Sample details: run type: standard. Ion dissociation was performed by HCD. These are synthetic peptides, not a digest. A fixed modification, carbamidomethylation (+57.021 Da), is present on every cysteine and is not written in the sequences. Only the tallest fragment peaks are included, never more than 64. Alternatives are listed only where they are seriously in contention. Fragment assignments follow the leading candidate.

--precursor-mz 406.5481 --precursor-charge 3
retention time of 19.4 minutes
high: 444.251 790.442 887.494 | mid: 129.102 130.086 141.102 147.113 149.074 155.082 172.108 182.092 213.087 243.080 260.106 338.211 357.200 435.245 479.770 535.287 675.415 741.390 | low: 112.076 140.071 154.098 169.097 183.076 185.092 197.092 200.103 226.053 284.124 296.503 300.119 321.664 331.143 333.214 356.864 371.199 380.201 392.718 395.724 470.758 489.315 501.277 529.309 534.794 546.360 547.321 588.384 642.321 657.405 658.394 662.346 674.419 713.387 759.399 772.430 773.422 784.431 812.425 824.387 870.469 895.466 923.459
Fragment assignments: {"y1+": 147.11, "y3+": 333.21, "y4+": 489.32, "y5+": 588.38, "y6+": 675.42, "y6++": 338.21, "y7+": 790.44, "y7++": 395.72, "y8+": 887.49, "y8++": 444.25, "y8+++": 296.50, "y9++": 479.77, "b2+": 260.11, "b3+": 331.14, "y1-H2O+": 129.10, "y1-NH3+": 130.09, "y6-H2O+": 657.41, "y6-NH3+": 658.39, "y7-H2O+": 772.43, "y7-NH3+": 773.42, "y8-NH3+": 870.47, "y8-H2O++": 435.25, "y10-H2O++": 534.79, "y10-NH3++": 535.29, "b2-NH3+": 243.08, "int AP-CO": 141.10, "int AP": 169.10, "int QA-CO": 172.11, "int PD-CO": 185.09, "int QA": 200.10, "int PD": 213.09, "int APD": 284.12, "int PDS": 300.12, "int PDSVRS": 642.32}
Proposed sequence: MQAPDSVRSVK (confidence 99%)
PTMs: none
Elemental formula: C50H88N16O17S
Mass error: -0.8 ppm
Backbone bonds with an ion: 8 of 10